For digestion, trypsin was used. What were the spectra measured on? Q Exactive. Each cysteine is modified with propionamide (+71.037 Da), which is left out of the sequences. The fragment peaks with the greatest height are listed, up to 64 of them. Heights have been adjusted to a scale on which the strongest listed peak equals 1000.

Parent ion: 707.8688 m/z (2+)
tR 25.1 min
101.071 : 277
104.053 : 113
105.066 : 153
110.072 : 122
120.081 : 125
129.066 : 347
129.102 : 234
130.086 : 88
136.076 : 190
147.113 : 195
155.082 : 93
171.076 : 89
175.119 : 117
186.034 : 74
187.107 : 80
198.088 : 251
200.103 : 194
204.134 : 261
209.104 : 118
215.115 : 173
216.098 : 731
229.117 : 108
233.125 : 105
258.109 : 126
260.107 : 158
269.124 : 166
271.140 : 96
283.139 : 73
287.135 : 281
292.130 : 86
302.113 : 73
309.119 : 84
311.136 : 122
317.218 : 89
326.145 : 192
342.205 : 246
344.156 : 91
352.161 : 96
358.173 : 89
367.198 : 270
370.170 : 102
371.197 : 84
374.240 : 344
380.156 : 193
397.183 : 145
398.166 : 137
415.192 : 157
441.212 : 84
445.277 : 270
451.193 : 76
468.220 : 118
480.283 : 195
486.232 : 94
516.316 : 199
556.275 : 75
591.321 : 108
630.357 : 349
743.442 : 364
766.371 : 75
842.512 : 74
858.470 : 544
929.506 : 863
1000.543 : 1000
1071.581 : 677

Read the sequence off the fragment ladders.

Neutral mass 1413.723 Da (precursor m/z 707.8688, 2+).

Reading the y ions from the C-terminus, with water plus a proton (19.018) as the start:
y1 147.113: +128.095 = K
y3 317.218: +170.105 = a gap, perhaps A + V, or G + L/I
y4 374.240: +57.022 = G
y5 445.277: +71.037 = A
y6 516.316: +71.039 = A
y7 630.357: +114.041 = N
y8 743.442: +113.085 = L/I
y9 858.470: +115.028 = D
y10 929.506: +71.036 = A
y11 1000.543: +71.037 = A
y12 1071.581: +71.038 = A
Beyond the last y ion, up to the whole peptide (MH+): 343.15 = unidentified residues

b-ion series, N-terminus onward, starting at 1.007 (a proton):
b 129.066: +128.059 = a gap, perhaps Q, or A + G
b 216.098: +87.032 = S
b 344.156: +128.058 = Q
b 415.192: +71.036 = A
b 486.232: +71.040 = A

Putting the steps together: {128.059}SQAAADLNAAG{170.105}K. This is not a full sequence. L is written for L/I.

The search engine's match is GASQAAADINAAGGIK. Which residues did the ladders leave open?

128.059 = GA (calculated 128.059)
170.105 = GI (calculated 170.106)
The whole peptide comes to 1413.721 Da, against 1413.723 measured.

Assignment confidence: very high, 99%
Annotation: 101.071 a2; 129.066 b2; 129.102 y1-H2O; 130.086 y1-NH3; 147.113 y1; 198.088 b3-H2O; 200.103 int. QA; 216.098 b3; 229.117 int. DI; 258.109 int. AAD; 269.124 int. ASQ-H2O; 271.140 int. QAA; 287.135 int. ASQ; 317.218 y3; 326.145 b4-H2O; 344.156 b4; 358.173 int. ASQA; 374.240 y4; 397.183 b5-H2O; 398.166 b5-NH3; 415.192 b5; 445.277 y5; 468.220 b6-H2O; 486.232 b6; 516.316 y6; 591.321 y13-H2O++; 630.357 y7; 743.442 y8; 858.470 y9; 929.506 y10; 1000.543 y11; 1071.581 y12